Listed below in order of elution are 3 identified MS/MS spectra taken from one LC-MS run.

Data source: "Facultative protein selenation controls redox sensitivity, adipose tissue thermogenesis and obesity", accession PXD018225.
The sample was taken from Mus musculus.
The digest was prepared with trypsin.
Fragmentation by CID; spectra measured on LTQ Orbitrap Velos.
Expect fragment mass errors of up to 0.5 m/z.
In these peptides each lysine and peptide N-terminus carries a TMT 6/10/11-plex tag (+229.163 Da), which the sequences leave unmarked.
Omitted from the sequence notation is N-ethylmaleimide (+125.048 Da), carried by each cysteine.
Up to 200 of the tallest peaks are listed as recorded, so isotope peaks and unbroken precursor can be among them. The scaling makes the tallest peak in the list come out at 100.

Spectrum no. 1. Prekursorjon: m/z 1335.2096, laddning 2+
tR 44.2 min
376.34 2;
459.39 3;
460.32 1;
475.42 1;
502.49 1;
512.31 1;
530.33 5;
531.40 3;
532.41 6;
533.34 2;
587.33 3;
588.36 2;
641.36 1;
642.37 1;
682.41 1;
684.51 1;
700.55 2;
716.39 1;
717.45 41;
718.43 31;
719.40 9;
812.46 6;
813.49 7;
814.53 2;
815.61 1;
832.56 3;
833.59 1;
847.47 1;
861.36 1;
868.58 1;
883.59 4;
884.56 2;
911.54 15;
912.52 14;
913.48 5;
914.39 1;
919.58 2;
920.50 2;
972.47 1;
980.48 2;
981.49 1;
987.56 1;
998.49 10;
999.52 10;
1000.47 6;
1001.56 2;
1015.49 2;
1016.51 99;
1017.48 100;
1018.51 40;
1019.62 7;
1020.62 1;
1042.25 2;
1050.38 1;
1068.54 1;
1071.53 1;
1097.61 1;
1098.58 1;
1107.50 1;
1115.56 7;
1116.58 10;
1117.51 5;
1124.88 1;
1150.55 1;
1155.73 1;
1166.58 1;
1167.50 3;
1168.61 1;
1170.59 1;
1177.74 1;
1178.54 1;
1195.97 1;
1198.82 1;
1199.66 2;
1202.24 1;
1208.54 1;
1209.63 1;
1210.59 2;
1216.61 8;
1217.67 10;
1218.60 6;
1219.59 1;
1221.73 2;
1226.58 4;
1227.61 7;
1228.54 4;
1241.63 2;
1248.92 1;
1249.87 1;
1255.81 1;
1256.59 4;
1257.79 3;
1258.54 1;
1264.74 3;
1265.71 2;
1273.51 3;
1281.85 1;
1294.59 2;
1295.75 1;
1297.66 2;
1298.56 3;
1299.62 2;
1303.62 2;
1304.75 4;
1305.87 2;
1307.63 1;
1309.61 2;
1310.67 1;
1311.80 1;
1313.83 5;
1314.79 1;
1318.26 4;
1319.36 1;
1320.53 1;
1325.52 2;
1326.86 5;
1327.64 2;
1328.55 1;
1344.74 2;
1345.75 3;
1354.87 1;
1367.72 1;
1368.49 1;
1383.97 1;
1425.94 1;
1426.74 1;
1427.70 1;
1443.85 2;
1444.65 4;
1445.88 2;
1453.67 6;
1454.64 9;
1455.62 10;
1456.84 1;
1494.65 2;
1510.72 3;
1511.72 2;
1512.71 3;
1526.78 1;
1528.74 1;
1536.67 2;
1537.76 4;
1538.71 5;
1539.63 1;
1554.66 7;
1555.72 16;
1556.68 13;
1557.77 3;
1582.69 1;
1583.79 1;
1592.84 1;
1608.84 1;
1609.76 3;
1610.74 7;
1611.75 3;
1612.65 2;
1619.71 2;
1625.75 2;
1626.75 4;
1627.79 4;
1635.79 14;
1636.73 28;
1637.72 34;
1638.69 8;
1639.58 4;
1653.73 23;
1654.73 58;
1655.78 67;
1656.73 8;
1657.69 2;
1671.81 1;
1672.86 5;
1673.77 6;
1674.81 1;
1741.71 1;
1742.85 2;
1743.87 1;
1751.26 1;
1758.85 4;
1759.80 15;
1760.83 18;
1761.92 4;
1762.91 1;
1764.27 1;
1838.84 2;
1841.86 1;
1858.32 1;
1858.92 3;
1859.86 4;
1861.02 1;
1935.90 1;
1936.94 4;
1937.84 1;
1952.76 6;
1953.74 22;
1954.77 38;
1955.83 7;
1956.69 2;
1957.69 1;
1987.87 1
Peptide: AASAGPQVSCVQTVPSDGQGVK
Probability correct: 99%
Other contenders: none close
Peak labels:
| m/z | ion |
|---|---|
| 1016.51 | y8 |
| 717.45 | y5 |
| 1637.72 | b14-NH3 isotope |
| 1636.73 | b14-NH3 |
| 1653.73 | b14 |
| 911.54 | b8 |
| 1635.79 | b14-H2O |
| 999.52 | y8-NH3 |
| 998.49 | b9 |
| 1216.61 | y10 |
| 1115.56 | y9 |
| 1554.66 | b13 |
| 1453.67 | b12 |
| 532.41 | y3 |
| 1000.47 | y8-NH3 isotope |
| 812.46 | b7 |
| 530.33 | b4 |
| 1537.76 | b13-NH3 |
| 1758.85 | y14 |
| 1226.58 | b10 |
| 883.59 | a8 |
| 832.56 | y6 |
| 587.33 | b5 |
| 1536.67 | b13-H2O |
| 376.34 | y1 |
| 533.34 | y3 isotope |
| 833.59 | y6 isotope |

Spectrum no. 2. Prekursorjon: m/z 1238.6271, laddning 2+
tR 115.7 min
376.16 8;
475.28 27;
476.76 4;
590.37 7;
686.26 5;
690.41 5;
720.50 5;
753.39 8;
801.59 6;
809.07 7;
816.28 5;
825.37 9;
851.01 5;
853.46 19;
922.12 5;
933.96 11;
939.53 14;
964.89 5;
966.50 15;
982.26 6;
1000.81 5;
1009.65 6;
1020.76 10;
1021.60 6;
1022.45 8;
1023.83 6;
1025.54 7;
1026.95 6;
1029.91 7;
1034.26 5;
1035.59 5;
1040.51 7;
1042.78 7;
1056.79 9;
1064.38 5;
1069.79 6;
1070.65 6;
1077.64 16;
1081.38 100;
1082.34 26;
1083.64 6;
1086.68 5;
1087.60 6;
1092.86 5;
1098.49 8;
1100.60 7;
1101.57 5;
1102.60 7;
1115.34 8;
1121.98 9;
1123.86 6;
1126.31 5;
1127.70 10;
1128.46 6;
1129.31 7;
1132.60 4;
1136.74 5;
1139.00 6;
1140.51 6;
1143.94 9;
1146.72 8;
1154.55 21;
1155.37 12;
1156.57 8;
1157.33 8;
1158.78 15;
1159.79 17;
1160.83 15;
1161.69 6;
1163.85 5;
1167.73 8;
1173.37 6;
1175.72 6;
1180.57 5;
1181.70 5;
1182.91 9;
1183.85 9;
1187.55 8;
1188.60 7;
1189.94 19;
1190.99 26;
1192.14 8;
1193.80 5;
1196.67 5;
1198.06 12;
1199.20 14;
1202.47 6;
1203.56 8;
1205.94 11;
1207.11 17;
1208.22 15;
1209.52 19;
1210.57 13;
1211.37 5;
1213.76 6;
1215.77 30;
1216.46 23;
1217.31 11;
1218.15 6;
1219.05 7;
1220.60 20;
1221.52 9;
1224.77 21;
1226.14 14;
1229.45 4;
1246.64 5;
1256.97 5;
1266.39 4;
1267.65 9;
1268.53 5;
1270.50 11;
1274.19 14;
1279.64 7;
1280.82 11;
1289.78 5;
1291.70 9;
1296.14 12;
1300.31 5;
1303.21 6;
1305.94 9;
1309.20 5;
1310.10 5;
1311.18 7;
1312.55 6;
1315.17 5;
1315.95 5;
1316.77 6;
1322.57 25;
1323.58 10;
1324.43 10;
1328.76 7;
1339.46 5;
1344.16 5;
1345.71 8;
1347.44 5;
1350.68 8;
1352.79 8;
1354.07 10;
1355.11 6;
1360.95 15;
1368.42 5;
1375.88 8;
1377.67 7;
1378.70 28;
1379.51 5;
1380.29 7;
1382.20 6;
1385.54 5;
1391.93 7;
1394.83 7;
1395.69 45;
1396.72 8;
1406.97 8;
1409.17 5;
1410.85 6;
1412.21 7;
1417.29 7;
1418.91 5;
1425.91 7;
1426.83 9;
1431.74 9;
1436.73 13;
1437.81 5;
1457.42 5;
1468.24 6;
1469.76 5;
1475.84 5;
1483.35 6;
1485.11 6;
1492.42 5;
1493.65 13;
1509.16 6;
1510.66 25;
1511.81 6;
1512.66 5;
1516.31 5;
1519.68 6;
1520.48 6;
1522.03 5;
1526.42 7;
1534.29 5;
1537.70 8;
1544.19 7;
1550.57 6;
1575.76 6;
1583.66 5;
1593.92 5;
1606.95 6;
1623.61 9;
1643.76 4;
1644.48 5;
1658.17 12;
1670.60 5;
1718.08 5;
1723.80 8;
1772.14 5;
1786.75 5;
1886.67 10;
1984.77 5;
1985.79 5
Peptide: MTCYIDQLNTWYDVK
Probability correct: 99%
Other contenders: none close
Peak labels:
| m/z | ion |
|---|---|
| 1081.38 | b6 |
| 1395.69 | y9 |
| 1378.70 | y9-NH3 |
| 475.28 | y2 |
| 1082.34 | b6 isotope |
| 1510.66 | y10 |
| 1322.57 | b8 |
| 1154.55 | y7 |
| 853.46 | b4 |
| 1209.52 | b7 |
| 966.50 | b5 |
| 939.53 | y5 |
| 1436.73 | b9 |
| 1210.57 | b7 isotope |
| 1155.37 | y7 isotope |
| 1886.67 | b12 |
| 1323.58 | b8 isotope |
| 825.37 | a4 |
| 1267.65 | y8 |
| 376.16 | y1 |
| 1723.80 | b11 |
| 1537.70 | b10 |
| 753.39 | y4 |
| 1396.72 | y9 isotope |
| 1377.67 | y9-H2O |
| 1040.51 | y6 |
| 590.37 | y3 |
| 1519.68 | b10-H2O |
| 1511.81 | y10 isotope |
| 1520.48 | b10-H2O isotope |
| 1379.51 | y9-NH3 isotope |
| 1984.77 | b13-NH3 |
| 1437.81 | b9 isotope |
| 1985.79 | b13-NH3 isotope |
| 1268.53 | y8 isotope |

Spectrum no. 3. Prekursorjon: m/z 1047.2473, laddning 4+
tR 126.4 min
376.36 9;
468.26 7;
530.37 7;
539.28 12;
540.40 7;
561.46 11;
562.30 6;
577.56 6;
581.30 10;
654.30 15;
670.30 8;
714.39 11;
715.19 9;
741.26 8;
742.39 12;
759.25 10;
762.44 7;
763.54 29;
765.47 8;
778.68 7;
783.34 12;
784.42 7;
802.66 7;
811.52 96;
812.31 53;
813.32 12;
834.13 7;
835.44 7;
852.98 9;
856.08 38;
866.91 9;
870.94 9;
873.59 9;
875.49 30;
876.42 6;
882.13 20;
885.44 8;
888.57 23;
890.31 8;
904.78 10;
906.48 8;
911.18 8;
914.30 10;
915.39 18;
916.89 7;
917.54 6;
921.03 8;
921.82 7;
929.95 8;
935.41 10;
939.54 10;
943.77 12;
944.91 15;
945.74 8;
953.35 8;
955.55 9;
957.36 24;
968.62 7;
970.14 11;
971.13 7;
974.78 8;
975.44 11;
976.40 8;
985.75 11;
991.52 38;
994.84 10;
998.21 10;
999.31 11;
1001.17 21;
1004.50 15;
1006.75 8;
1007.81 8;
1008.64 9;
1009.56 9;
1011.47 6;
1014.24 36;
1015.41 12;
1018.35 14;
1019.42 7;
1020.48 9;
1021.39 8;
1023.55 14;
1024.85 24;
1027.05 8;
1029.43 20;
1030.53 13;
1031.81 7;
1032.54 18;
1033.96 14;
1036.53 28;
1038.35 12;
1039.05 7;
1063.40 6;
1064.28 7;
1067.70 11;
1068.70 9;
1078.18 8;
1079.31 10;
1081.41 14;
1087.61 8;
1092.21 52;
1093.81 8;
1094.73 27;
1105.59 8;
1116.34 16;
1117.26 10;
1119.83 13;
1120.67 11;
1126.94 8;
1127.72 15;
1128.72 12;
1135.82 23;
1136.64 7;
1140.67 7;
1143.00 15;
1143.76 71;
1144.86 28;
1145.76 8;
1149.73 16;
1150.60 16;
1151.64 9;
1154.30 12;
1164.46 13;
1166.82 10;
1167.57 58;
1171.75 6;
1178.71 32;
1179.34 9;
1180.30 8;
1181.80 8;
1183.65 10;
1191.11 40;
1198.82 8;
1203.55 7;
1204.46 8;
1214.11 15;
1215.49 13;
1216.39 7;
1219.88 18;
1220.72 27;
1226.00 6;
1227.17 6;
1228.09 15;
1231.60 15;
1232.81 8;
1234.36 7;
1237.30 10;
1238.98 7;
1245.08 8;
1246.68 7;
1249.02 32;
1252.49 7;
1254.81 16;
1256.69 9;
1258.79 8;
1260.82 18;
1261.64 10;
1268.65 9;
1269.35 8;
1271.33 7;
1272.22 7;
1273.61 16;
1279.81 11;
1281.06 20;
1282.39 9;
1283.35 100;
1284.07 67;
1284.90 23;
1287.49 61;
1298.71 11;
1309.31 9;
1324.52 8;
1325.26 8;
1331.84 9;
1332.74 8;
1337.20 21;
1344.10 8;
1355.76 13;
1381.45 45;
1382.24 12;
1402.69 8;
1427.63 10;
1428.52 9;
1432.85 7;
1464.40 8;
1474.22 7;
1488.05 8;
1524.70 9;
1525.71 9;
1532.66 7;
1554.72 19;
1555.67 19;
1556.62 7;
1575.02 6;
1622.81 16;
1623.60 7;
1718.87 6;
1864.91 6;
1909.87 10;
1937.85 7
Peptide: CVDSSAAFLQGLWQHYHPGLPPPDVSDMECGPPR
Probability correct: 90%
Other contenders: none close
Peak labels:
| m/z | ion |
|---|---|
| 1283.35 | b20++ |
| 811.52 | y14++ |
| 856.08 | b20+++ |
| 991.52 | b24+++ |
| 1178.71 | b29+++ |
| 1029.43 | y8 |
| 1149.73 | b17++ |
| 1116.34 | y9 |
| 654.30 | y5 |
| 944.91 | y17++ |
| 1030.53 | y8 isotope |
| 1215.49 | y10 |
| 783.34 | y6 |
| 539.28 | b2-H2O |
| 1117.26 | y9 isotope |
| 914.30 | y7 |
| 1427.63 | y12 |
| 759.25 | b4 |
| 1524.70 | y13 |
| 1525.71 | y13 isotope |
| 1428.52 | y12 isotope |
| 1331.84 | b21++ |
| 1216.39 | y10 isotope |
| 784.42 | y6 isotope |
| 1011.47 | y8-H2O |
| 1864.91 | y33++ |
| 917.54 | b6 |